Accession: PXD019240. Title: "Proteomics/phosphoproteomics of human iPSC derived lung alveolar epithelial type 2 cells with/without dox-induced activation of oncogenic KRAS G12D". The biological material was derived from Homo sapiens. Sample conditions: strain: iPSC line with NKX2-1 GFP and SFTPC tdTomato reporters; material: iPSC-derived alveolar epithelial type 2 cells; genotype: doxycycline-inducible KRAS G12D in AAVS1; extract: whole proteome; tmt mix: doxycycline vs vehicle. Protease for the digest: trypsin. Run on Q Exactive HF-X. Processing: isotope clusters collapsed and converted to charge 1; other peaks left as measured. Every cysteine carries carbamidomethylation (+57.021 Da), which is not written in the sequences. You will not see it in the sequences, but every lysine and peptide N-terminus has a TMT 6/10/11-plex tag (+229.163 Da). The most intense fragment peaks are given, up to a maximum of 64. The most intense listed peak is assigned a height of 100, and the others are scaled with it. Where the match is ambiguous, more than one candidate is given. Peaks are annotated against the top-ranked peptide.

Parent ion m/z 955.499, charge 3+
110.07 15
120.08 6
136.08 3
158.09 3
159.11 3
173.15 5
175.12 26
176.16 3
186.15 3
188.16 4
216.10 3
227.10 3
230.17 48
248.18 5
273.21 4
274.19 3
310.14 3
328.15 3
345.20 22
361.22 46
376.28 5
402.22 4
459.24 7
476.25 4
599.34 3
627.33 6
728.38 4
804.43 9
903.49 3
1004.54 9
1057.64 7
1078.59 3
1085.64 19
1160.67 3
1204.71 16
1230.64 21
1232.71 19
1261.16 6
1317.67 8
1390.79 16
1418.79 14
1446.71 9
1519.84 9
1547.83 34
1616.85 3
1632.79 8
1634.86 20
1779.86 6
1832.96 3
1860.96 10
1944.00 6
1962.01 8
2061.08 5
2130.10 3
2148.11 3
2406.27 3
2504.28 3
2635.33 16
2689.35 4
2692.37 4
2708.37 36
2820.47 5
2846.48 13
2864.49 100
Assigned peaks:
y(1) +R 175.12
y(2) +V 274.19
y(3) +S 361.22
y(4) +D 476.25
y(7) +SQL 804.43
y(8) +V 903.49
y(9) +T 1004.54
y(11) +PE 1230.64
y(12) +S 1317.67
y(13) +E 1446.71
y(14) +W 1632.79
y(15) +F 1779.86
y(19) 2406.27
b(1) +D 345.20
b(2) +G 402.22
b(3) +G 459.24
b(5) +PA 627.33
b(6) +T 728.38
b(7) +K 1085.64
b(8) +F 1232.71
b(9) +W 1418.79
b(10) +E 1547.83
b(11) +S 1634.86
b(13) +PE 1860.96
b(14) +T 1962.01
b(15) +V 2061.08
b(16) +S 2148.11
b(19) +QLD 2504.28
y(1)-NH3 158.09
b(11)-H2O 1616.85
b(14)-H2O 1944.00
b(16)-H2O 2130.10
a(5) 599.34
a(7) 1057.64
a(8) 1204.71
a(9) 1390.79
a(10) 1519.84
a(13) 1832.96
precursor 2864.49
internal SQ 216.10
internal PE 227.10
internal PET-H2O 310.14
internal PET 328.15
immonium F 120.08
cleaved tag 230.17
Match: DGGPATKFWESPETVSQLDSVR (secure)
Molecular formula: C121[13C]8H200N30[15N]2O41 | Protein match: SWI/SNF complex subunit SMARCC1 (SMARCC1, Q92922) | Residues: 35-56 | Protein's organism: Homo sapiens | Observed mass: 2863.475 Da | Order taken from the database: P4-A5, P12-E13, Q17-L18